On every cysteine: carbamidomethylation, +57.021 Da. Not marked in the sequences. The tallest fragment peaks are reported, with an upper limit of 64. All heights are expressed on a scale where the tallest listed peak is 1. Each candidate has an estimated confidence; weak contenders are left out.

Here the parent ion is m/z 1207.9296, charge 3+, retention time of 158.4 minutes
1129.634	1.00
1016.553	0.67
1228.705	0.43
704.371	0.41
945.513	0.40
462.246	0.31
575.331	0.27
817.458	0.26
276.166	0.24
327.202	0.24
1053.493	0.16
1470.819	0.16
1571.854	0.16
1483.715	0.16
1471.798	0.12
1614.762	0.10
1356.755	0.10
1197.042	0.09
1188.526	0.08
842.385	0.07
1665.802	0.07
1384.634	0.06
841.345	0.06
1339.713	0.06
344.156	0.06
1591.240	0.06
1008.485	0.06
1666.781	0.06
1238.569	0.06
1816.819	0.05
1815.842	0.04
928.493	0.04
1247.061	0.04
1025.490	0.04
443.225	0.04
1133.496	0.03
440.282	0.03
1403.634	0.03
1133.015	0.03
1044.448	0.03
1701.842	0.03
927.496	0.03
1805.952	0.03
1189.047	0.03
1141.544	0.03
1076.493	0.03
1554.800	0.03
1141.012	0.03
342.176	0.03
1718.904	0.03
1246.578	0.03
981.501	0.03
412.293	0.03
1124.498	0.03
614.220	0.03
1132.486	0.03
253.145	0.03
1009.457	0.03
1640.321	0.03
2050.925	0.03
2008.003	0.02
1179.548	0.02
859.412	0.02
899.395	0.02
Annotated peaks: 276.166 -> y2 | 462.246 -> y3 | 575.331 -> y4 | 704.371 -> y5 | 817.458 -> y6 | 945.513 -> y7 | 1016.553 -> y8 | 1129.634 -> y9 | 1228.705 -> y10 | 1356.755 -> y11 | 1470.819 -> y12 | 1571.854 -> y13 | 1718.904 -> y14 | 1805.952 -> y15 | 1591.240 -> y28²⁺ | 327.202 -> b3 | 440.282 -> b4 | 859.412 -> b8 | 1053.493 -> b10 | 1384.634 -> b13 | 1483.715 -> b14 | 1614.762 -> b15 | 1815.842 -> b17 | 1133.015 -> b21²⁺ | 1197.042 -> b22²⁺ | 1246.578 -> b23²⁺ | 927.496 -> y7-H2O | 928.493 -> y7-NH3 | 842.385 -> b8-NH3 | 1124.498 -> b21-NH3²⁺ | 1188.526 -> b22-NH3²⁺ | 412.293 -> a4 | 342.176 -> int NQV | 344.156 -> int TNQ | 443.225 -> int TNQV
Candidates, best first:
  LVNLGCAMGHPSFVMSNSFTNQVLAQIELWTR isolated at M+1	85%
PTMs: only the fixed ones
Molecular formula: C160H250N44O46S3
Calculated mass: 3619.7738 Da
Matched intensity: 84%
Source protein: Adenosylhomocysteinase (NEMVEDRAFT_v1g234207, A7RME1)

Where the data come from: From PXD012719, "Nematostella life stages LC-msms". The analysed material came from Nematostella vectensis. The study compares proteomes, especially toxin abundances, across life stages of the sea anemone Nematostella vectensis. Unfertilized eggs (4 replicates) were re-run separately from other stages to avoid carry-over of abundant adult toxins, and one adult female sample was re-run for comparability with the earlier dataset. Protein cleavage by trypsin. Fragmentation by HCD; spectra measured on Q Exactive.